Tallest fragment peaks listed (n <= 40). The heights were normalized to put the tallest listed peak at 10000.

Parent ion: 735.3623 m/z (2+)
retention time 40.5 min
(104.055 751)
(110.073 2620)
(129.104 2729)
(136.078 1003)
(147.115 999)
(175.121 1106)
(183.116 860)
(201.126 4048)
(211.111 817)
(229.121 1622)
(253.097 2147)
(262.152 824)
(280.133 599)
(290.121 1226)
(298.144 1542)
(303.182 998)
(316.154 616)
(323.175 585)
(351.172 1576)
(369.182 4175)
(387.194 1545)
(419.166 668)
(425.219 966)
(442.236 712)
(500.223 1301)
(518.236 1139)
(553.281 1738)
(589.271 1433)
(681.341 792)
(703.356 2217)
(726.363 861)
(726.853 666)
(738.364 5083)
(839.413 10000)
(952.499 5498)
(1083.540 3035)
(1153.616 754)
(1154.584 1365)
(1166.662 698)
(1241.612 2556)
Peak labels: imm. M at 104.055 | imm. Y at 136.078 | y1 at 175.121 | a2 at 201.126 | b2-H2O at 211.111 | b2 at 229.121 | y2 at 262.152 | internal SAM at 290.121 | b3-H2O at 298.144 | b3 at 316.154 | b4-H2O at 369.182 | b4 at 387.194 | y3 at 425.219 | b5-H2O at 500.223 | b5 at 518.236 | y5 at 553.281 | y6 at 681.341 | precursor-H2O(2+) at 726.363 | precursor-NH3(2+) at 726.853 | y7 at 738.364 | y8 at 839.413 | y9 at 952.499 | y10 at 1083.540 | y11 at 1154.584 | y12 at 1241.612
Peptide candidates:
1. EVSAMITGQGAYSR - 90%
Mods: none
Formula: C61H100N18O22S
Calculated monoisotopic mass: 1468.6980 Da
Mass error: +8.2 ppm
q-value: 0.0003
From protein: Peptide chain release factor 1 (prfA, A0A1D2KDG6)
Protein's organism: Brochothrix thermosphacta
Order not fixed by the main ion series: E1-V2, G10-A11

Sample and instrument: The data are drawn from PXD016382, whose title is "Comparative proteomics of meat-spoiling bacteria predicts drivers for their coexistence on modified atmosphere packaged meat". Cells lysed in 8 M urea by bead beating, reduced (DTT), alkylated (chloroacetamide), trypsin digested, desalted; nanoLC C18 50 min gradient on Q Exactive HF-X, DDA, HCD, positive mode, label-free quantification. Recorded for this sample: material: bacterial cells; medium: meat simulation medium; time: exponential growth phase. Enzyme used for proteolysis: trypsin. The mass spectrometer used was Q Exactive HF-X, with HCD as the fragmentation method.